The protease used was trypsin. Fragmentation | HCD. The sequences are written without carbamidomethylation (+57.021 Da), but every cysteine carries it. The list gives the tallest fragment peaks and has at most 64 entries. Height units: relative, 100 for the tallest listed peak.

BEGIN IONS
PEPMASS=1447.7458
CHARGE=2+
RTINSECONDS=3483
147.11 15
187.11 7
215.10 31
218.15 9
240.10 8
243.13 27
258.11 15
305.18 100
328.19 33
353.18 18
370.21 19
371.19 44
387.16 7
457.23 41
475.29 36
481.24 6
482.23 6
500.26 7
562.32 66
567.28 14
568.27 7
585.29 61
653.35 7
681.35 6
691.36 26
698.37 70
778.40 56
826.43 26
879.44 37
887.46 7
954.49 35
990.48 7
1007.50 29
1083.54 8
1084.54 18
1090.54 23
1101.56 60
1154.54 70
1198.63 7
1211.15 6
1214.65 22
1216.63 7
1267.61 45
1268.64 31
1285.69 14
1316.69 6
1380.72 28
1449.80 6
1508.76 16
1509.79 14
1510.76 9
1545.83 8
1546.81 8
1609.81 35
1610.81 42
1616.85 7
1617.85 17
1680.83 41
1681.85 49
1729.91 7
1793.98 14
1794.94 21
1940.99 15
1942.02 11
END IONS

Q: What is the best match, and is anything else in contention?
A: DVLEQIQQFLATQLIM[Oxidation]QTSESGISAK
Estimated confidence: very high, 99%
Could also be: n/a

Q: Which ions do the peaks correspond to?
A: 147.11: y(1)+ | 187.11: a(2)+ | 215.10: b(2)+ | 218.15: y(2)+ | 240.10: int. EQ-H2O | 243.13: int. LE | 258.11: int. EQ | 305.18: y(3)+ | 328.19: b(3)+ | 353.18: int. LEQ-H2O | 370.21: int. QIQ | 371.19: int. LEQ | 457.23: b(4)+ | 475.29: y(5)+ | 562.32: y(6)+ | 567.28: b(5)-H2O+ | 568.27: b(5)-NH3+ | 585.29: b(5)+ | 681.35: b(6)-NH3+ | 691.36: y(7)+ | 698.37: b(6)+ | 778.40: y(8)+ | 826.43: b(7)+ | 879.44: y(9)+ | 954.49: b(8)+ | 990.48: y(10)-NH3+ | 1007.50: y(10)+ | 1083.54: b(9)-H2O+ | 1084.54: b(9)-NH3+ | 1090.54: y(20)-NH3++ | 1101.56: b(9)+ | 1154.54: y(11)+ | 1214.65: b(10)+ | 1267.61: y(12)+ | 1268.64: b(11)-NH3+ | 1285.69: b(11)+ | 1380.72: y(13)+ | 1508.76: y(14)+ | 1609.81: y(15)+ | 1610.81: y(15)+ 13C | 1616.85: y(16)-CH4SO+ | 1680.83: y(16)+ | 1940.99: y(18)+

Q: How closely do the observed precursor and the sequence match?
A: Error in ppm: +1.0 (calculated m/z 1447.7444).

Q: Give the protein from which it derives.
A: Bromodomain-containing protein 8 (BRD8, Q9H0E9), residues 803 to 828.

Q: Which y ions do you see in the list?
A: y1, y2, y3, y5, y6, y7, y8, y9, y10, y11, y12, y13, y14, y15, y16 and y18.